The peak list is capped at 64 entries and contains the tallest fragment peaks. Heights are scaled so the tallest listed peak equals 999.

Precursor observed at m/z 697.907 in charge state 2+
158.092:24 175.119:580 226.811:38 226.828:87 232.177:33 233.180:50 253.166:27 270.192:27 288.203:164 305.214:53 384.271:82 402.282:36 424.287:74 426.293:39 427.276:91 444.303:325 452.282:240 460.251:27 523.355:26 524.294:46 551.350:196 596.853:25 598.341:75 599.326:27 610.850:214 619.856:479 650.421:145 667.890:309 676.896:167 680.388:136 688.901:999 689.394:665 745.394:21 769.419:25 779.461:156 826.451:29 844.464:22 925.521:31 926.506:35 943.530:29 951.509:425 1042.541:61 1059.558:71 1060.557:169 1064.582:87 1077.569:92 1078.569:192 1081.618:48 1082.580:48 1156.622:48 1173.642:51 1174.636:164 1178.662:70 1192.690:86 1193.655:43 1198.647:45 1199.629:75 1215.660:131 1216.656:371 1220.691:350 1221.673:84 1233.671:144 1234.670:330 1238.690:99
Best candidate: (+304.21)-FVVEGDLRR (0.99)
Mods: a TMTpro tag on the N-terminus
Formula: C56[13C]7H104N16[15N]2O17
Calculated mass: 1393.8002 Da
Backbone bonds with an ion: 6 of 8
Measured neutral mass: 1393.799 Da
Assigned peaks: prec-H2O++ = 688.901, prec-NH3++ = 689.394, y1 = 175.119, b6 = 951.509, b8 = 1220.691, y3 = 444.303, b1 = 452.282, b8++ = 610.850, b2 = 551.350, b4 = 779.461, b3 = 650.421, y3-NH3 = 427.276, y5-H2O = 598.341, a1 = 424.287, intact tag = 305.214, y3-H2O = 426.293, y8-NH3 = 926.506, y8-H2O = 925.521, y7-H2O = 826.451, y8 = 943.530, internal LR = 270.192, y5-NH3 = 599.326, a2 = 523.355, y1-NH3 = 158.092, y7 = 844.464, y6 = 745.394

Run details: Enzymatic digestion was performed using trypsin. Spectra from Orbitrap Fusion Lumos.